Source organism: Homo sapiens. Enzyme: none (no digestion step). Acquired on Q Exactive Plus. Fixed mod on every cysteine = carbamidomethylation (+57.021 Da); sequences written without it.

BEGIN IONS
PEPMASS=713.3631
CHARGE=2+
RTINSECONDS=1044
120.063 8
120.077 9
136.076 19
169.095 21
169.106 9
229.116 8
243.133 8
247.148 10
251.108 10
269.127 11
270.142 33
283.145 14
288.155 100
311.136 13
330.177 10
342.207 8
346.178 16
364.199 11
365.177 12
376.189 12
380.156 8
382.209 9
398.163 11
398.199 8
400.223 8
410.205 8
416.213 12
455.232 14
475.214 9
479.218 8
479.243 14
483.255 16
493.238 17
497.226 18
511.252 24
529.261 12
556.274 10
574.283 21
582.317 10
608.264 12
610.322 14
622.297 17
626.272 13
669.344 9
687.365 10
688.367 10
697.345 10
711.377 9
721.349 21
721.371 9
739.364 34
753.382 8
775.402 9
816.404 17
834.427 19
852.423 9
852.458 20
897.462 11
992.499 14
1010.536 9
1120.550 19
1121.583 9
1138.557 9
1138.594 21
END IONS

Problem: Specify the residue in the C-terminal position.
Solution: It is threonine (T).

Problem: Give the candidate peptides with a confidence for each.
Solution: LSYFVELGTQPAT
Certainty: confident, 99%

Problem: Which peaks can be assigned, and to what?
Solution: y3 +PAT 288.16 | y4 +Q 416.21 | y6 +GT 574.28 | y7 +L 687.37 | y8 +E 816.40 | b4 511.25 | b5 +V 610.32 | b6 +E 739.36 | b7 +L 852.46 | y3-H2O 270.14 | y4-H2O 398.20 | y6-H2O 556.27 | y9-H2O 897.46 | b3-H2O 346.18 | b4-H2O 493.24 | b6-H2O 721.35 | b7-H2O 834.43 | b9-H2O 992.50 | int VE 229.12 | int EL 243.13 | int YF-CO 283.15 | int YF 311.14 | int FVE 376.19 | int YFV 410.21 | Y immonium 136.08

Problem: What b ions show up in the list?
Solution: b4, b5, b6 and b7.

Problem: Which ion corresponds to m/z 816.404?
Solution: The annotation at m/z 816.404 is y8, which stands for the last 8 residues (ELGTQPAT), charge 1+.

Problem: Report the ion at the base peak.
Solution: The m/z 288.155 peak is y3, meaning the last 3 residues (PAT), charge 1+.

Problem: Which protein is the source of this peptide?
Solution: Apolipoprotein A-II (APOA2, P02652), residues 87 to 99.